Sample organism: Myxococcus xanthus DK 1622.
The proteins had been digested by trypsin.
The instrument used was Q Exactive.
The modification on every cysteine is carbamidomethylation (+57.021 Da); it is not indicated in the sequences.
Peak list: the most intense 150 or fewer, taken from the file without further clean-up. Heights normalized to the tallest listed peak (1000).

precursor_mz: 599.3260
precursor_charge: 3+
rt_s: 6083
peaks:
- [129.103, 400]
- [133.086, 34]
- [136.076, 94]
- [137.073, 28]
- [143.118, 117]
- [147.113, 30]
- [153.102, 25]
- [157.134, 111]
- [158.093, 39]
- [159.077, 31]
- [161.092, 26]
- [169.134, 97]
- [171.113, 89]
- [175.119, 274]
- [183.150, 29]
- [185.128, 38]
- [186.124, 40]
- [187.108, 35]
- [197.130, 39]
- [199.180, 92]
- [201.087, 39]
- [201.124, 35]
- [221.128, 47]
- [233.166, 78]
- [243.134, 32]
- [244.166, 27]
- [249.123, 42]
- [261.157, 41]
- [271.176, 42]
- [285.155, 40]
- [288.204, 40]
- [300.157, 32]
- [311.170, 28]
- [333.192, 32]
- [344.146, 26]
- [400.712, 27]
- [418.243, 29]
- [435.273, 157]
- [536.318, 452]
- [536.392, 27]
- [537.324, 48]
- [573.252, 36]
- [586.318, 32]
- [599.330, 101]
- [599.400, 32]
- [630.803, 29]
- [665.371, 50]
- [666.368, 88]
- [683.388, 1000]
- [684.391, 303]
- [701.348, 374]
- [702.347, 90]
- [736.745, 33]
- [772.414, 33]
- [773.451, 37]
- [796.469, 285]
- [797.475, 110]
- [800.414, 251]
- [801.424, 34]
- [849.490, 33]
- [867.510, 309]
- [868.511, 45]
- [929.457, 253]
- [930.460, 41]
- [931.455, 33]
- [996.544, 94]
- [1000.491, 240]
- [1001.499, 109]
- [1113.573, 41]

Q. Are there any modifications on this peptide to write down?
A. No.

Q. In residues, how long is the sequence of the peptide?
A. A total of 16 residues.

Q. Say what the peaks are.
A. 683.388 is y5 | 536.318 is y4 | 701.348 is b7 | 867.510 is y7 | 684.391 is y5 iso1 | 796.469 is y6 | 175.119 is y1 | 929.457 is b9 | 800.414 is b8 | 1000.491 is b10 | 435.273 is y3 | 143.118 is internal VA-CO | 157.134 is internal AI-CO | 797.475 is y6 iso1 | 1001.499 is b10 iso1 | 996.544 is y8 | 702.347 is b7 iso1 | 171.113 is internal VA | 666.368 is y5-NH3 | 233.166 is internal IF-CO | 665.371 is y5-H2O | 537.324 is y4 iso1 | 221.128 is internal FT-CO | 868.511 is y7 iso1 | 271.176 is y2-NH3 | 249.123 is internal FT | 930.460 is b9 iso1 | 1113.573 is b11 | 261.157 is internal IF | 288.204 is y2 | 158.093 is y1-NH3 | 201.087 is internal AE | 185.128 is internal AI | 801.424 is b8 iso1 | 772.414 is a8 | 849.490 is y7-H2O | 333.192 is y5-H2O++ | 300.157 is internal VEA | 586.318 is b6 | 159.077 is internal AS | 418.243 is y3-NH3 | 400.712 is b8++ | 344.146 is internal EDV

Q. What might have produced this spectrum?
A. {"KVASAEDVEAIFTFLR": 0.99}

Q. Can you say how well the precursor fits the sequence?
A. Expected m/z 599.3245; deviation +2.5 ppm.

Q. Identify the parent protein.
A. Transcriptional regulator CarD (carD, Q1D0R2), residues 67 to 82.